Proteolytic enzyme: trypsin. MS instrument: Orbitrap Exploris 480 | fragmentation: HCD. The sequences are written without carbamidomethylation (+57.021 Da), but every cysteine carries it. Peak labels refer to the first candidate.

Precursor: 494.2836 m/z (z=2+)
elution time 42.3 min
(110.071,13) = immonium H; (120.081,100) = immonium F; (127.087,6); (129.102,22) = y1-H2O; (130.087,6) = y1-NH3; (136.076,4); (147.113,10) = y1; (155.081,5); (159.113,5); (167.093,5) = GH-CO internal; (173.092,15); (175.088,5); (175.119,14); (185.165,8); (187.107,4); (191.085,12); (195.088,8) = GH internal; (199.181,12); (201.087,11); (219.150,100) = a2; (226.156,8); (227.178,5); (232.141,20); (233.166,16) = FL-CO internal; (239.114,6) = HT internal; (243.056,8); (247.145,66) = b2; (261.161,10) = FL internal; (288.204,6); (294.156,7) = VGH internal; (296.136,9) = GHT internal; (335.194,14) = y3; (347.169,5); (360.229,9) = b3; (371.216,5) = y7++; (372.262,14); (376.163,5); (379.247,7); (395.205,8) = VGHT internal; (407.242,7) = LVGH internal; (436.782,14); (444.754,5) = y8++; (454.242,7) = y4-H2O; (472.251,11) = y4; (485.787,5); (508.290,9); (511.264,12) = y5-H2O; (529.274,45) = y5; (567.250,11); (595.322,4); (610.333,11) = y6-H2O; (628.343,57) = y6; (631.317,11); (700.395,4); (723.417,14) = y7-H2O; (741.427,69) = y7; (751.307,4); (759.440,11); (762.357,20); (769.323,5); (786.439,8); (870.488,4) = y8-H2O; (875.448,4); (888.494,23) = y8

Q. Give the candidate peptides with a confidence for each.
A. VFLVGHTSK, probability 0.99

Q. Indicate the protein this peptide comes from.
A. Apolipophorins (A0A8R2AHC4), residues 3063 to 3071; it is shared, with other genes numbering 2.

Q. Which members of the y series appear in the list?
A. y1, y3, y4, y5, y6, y7 and y8.